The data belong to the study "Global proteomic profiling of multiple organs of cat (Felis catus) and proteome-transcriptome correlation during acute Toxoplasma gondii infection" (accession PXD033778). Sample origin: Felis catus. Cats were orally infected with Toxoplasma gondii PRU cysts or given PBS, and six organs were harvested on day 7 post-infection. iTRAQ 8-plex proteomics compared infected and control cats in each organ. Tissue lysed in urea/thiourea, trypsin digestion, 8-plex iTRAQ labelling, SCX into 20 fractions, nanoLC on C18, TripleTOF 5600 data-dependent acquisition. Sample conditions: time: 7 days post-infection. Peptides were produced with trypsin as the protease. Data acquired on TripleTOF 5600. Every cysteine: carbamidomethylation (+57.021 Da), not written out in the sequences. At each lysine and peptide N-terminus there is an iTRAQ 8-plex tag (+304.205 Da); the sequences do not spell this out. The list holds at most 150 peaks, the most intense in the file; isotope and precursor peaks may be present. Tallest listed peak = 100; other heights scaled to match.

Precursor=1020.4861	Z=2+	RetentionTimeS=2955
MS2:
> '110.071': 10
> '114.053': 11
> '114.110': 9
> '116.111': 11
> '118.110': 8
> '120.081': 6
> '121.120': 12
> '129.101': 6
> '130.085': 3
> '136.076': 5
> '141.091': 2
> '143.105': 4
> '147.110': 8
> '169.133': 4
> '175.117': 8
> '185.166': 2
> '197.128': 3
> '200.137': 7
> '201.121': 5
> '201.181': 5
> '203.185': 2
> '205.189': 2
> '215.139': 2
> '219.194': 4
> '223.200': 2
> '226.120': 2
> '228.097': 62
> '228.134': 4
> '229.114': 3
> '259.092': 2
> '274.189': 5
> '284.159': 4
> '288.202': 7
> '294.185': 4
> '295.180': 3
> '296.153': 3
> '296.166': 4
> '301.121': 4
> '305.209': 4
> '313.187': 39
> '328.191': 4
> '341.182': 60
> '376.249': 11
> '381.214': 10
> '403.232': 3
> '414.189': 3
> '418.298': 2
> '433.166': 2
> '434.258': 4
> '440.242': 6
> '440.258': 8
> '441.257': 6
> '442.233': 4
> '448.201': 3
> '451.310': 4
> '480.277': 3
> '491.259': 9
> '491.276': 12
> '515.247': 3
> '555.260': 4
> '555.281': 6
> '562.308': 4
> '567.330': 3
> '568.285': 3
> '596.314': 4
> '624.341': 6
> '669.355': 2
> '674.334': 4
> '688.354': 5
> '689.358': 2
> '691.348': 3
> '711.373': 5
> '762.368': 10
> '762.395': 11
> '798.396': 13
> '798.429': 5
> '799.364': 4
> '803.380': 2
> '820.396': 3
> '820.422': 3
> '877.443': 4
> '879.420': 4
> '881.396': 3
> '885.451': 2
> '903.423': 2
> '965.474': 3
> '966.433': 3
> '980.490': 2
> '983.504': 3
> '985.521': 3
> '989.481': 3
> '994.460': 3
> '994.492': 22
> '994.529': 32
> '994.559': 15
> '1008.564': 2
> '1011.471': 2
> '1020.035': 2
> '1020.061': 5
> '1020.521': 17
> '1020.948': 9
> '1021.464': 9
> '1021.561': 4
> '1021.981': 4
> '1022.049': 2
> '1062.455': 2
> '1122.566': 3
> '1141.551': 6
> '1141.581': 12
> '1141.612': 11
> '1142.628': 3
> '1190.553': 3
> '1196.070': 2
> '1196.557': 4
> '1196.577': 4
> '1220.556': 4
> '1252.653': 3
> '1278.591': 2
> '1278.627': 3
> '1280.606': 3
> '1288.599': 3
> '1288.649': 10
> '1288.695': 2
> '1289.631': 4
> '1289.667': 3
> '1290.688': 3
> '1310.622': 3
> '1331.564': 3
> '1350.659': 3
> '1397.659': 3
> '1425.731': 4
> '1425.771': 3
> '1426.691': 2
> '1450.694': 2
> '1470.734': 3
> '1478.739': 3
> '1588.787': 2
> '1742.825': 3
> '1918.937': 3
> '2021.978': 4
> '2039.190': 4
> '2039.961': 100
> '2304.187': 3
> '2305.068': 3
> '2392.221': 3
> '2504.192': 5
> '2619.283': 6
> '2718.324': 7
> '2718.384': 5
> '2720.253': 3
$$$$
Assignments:
175.117,y1
274.189,y2
403.232,y3
762.395,y6
1220.556,y10
376.249,b1
491.276,b2
562.308,b3
691.348,b4
820.396,b5
1278.591,b9
515.247,y4-NH3
903.423,b6-H2O
1011.471,prec-H2O^2
2039.961,prec
114.110,reporter ion
116.111,reporter ion
118.110,reporter ion
121.120,reporter ion
Peptide matches: {"ADAEETLEDVMEEVR": "strong"}
PTMs: only the fixed ones
Formula: C77[13C]7H138N21[15N]O34S
Calculated monoisotopic mass: 2038.9672 Da
Backbone bonds with an ion: 9 of 14
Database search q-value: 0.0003
Protein: LMBR1 domain containing 2 (LMBRD2, A0ABI7YIC9)
Location: 238-252
Species: Felis catus
Measured neutral mass: 2038.958 Da
Order not shown by the fragments: T6-D9, V10-E12